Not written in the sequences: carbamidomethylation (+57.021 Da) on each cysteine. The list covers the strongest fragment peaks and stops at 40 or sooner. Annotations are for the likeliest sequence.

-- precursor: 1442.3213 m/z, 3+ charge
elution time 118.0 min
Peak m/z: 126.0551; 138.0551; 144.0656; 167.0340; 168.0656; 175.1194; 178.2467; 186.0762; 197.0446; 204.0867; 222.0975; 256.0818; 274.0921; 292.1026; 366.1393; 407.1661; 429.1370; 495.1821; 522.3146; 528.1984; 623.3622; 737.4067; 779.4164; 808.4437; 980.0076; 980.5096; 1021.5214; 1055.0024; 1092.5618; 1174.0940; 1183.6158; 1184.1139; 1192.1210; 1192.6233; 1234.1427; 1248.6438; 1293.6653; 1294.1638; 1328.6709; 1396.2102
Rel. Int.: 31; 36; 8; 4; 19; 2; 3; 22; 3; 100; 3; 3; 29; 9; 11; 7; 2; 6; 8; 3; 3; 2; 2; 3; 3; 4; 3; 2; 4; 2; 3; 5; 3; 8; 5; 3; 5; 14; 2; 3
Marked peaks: 138.0551 [ox HexNAc fragment], 144.0656 [ox HexNAc fragment], 168.0656 [ox HexNAc-2H2O], 175.1194 [y1], 186.0762 [ox HexNAc-H2O], 204.0867 [ox HexNAc], 366.1393 [ox HexHexNAc], 522.3146 [y4], 528.1984 [ox Hex2HexNAc], 623.3622 [y5], 737.4067 [y6], 808.4437 [y7], 1192.1210 [Y0 2+], 1192.6233 [Y0 2+ iso1], 1293.6653 [Y1 2+], 1294.1638 [Y1 2+ iso1]
Leading candidate: LGLSFNSISAVDNGSLANTPHLR plus an N-glycan near 1940 Da; its composition is open, taking the precursor as the M+2 isotope peak
Certainty: 0.90
Observed mass: 4323.942 Da

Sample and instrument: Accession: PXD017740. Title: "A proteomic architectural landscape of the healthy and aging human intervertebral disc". Organism(s): Homo sapiens. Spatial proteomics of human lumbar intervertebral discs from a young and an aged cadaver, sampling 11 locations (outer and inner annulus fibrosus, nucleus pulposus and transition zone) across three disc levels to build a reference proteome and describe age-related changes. Recorded for this sample: material: intervertebral disc; extract: 4M guanidine hydrochloride extract, tryptic peptides; fraction: high pH reversed-phase fraction 2. Cleaved with trypsin. These are HCD spectra acquired on Orbitrap Fusion Lumos.